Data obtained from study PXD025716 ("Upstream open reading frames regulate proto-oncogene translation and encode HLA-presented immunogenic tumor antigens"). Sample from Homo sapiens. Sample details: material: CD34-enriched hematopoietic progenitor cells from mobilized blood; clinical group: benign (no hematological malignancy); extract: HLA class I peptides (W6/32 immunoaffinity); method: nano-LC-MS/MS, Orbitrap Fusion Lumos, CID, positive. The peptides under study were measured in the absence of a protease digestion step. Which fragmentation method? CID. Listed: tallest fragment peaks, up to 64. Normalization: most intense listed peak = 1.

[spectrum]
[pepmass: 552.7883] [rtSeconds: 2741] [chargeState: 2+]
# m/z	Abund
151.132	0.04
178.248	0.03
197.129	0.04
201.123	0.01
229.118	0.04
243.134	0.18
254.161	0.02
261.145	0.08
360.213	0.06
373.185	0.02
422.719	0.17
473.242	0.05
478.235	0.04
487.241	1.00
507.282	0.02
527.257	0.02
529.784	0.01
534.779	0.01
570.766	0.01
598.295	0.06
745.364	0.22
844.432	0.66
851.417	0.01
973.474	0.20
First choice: RPSGEAFVEL [near certain]
Molecular formula: C49H77N13O16 | Calculated mass: 1103.5611 Da | Error: +0.8 ppm | Intensity explained: 94% | Neutral mass: 1103.562 Da
Annotated peaks:
- y2, 261.145
- y3, 360.213
- y4, 507.282
- y8, 851.417
- b2, 254.161
- b5, 527.257
- b6, 598.295
- b7, 745.364
- b7 2+, 373.185
- b8, 844.432
- b8 2+, 422.719
- b9, 973.474
- b9 2+, 487.241
- y2-H2O, 243.134
- b9-H2O 2+, 478.235
- internal VE-CO, 201.123
- internal VE, 229.118